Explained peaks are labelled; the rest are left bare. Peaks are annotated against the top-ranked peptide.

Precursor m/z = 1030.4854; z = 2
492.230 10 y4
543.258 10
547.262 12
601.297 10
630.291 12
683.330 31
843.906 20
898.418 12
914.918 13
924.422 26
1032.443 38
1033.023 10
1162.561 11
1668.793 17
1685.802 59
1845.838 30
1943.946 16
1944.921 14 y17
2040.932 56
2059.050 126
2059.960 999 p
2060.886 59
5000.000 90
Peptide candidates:
1) DNGGAEIQQYHLELEESK | 0.60

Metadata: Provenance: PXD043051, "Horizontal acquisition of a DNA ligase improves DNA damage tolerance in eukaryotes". The sample was prepared from Adineta vaga. Experimental condition: material: whole animal soluble protein extract. The proteins had been digested by trypsin. Run on timsTOF Pro.